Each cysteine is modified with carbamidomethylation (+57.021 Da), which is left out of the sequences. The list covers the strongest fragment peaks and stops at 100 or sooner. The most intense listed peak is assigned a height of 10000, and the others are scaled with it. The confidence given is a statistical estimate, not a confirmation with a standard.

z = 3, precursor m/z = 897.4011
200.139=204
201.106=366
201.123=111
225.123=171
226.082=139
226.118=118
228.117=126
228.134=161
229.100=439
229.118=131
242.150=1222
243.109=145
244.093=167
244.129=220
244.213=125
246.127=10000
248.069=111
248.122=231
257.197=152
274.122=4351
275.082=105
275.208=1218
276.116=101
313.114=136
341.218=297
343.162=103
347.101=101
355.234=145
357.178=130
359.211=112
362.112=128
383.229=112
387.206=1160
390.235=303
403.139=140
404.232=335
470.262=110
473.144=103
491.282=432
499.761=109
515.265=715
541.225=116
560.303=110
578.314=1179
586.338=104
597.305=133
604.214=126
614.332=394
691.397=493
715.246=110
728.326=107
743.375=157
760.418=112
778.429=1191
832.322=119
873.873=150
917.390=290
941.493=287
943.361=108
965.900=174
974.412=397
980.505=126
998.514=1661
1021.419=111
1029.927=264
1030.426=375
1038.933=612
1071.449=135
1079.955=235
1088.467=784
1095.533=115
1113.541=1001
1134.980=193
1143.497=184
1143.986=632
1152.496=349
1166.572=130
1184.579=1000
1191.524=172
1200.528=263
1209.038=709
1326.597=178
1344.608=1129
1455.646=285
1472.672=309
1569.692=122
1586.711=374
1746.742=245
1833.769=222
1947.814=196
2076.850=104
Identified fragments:
* 275.208 = y2 +KK
* 390.235 = y3 +D
* 491.282 = y4 +T
* 578.314 = y5 +S
* 691.397 = y6 +L
* 778.429 = y7 +S
* 941.493 = y8 +Y
* 998.514 = y9 +G
* 499.761 = y9(2+)
* 1113.541 = y10 +D
* 1184.579 = y11 +A
* 1344.608 = y12 +C
* 1472.672 = y13 +Q
* 1586.711 = y14 +N
* 1746.742 = y15 +C
* 873.873 = y15(2+)
* 1833.769 = y16 +S
* 917.390 = y16(2+)
* 1947.814 = y17 +N
* 974.412 = y17(2+)
* 2076.850 = y18 +E
* 1038.933 = y18(2+)
* 1088.467 = y19(2+) +V
* 1152.496 = y20(2+) +Q
* 1209.038 = y21(2+) +L
* 274.122 = b2 +CI
* 387.206 = b3 +L
* 515.265 = b4 +Q
* 614.332 = b5 +V
* 743.375 = b6 +E
* 257.197 = y2-18
* 560.303 = y5-18
* 760.418 = y7-18
* 980.505 = y9-18
* 1095.533 = y10-18
* 1166.572 = y11-18
* 1326.597 = y12-18
* 1455.646 = y13-17
* 728.326 = y13-17(2+)
* 1569.692 = y14-17
* 965.900 = y17-17(2+)
* 1029.927 = y18-18(2+)
* 1030.426 = y18-17(2+)
* 1079.955 = y19-17(2+)
* 1143.497 = y20-18(2+)
* 1143.986 = y20-17(2+)
* 597.305 = b5-17
* 246.127 = a2
* 359.211 = a3
* 586.338 = a5
* 200.139 = internal QV-28
* 201.123 = internal SL
* 226.082 = internal EN-18
* 228.134 = internal QV
* 229.118 = internal VE
* 242.150 = internal LQ
* 243.109 = internal NQ
* 244.093 = internal EN
* 244.129 = internal DK
* 248.069 = internal SC
* 275.082 = internal CN
* 341.218 = internal LQV
* 343.162 = internal VEN
* 347.101 = internal CAD
* 355.234 = internal ILQ
* 357.178 = internal QVE
* 362.112 = internal NSC
* 403.139 = internal CNQ
* 470.262 = internal LQVE
Best candidate: CILQVENSCNQCADGYSLSTDKK
Confidence in the match: firm
Chemical formula: C108H176N32O42S3; Calculated mass: 2689.1782 Da; Precursor error: +1.2 ppm; Matched intensity: 91%; From protein: EGF-like domain-containing protein (EHI_006980, A0A8U0WPN4)

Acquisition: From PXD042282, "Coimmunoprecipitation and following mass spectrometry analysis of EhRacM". Species sampled: Entamoeba histolytica HM-1:IMSS. Recorded for this sample: strain: HM-1:IMSS; material: trophozoites; genotype: empty vector (pEhEx-HA mock); treatment: DSP crosslinking; medium: BIS medium; extract: anti-HA co-immunoprecipitation eluate. Peptides were produced with trypsin as the protease. The instrument used was Orbitrap Fusion Lumos.